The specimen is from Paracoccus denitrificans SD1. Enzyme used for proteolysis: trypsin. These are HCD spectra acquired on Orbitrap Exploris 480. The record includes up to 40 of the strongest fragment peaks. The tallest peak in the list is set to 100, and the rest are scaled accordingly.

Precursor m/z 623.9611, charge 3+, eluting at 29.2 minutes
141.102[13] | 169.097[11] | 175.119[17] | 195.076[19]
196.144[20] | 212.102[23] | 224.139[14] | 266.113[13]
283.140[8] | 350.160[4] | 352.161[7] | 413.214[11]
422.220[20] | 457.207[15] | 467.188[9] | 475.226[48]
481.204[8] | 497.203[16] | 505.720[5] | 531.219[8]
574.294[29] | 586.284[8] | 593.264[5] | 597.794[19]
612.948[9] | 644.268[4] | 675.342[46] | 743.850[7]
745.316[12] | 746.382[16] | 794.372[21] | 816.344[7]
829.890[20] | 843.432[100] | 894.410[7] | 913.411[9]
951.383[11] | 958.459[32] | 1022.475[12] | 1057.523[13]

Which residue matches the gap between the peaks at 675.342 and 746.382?
The gap equals 71.040 and corresponds to alanine (A), which has a residue mass of 71.037.

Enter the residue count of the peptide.
Number of residues: 17.

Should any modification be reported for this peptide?
No modification to report.

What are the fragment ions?
175.119  y1 +R
475.226  y4 +GNE
574.294  y5 +V
675.342  y6 +T
746.382  y7 +A
843.432  y8 +P
422.220  y8++
958.459  y9 +D
1057.523  y10 +V
597.794  y11++ +H
743.850  y13++ +YE
794.372  y14++ +T
829.890  y15++ +A
212.102  b2 +NP
283.140  b3 +A
413.214  y8-H2O++
195.076  b2-NH3
266.113  b3-NH3
894.410  b8-H2O
141.102  int(PA-CO)
169.097  int(PA)
352.161  int(HVD)
481.204  int(EHVD)
531.219  int(TYEH)

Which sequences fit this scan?
NPATYEHVDPATVGNER
Match probability: 0.99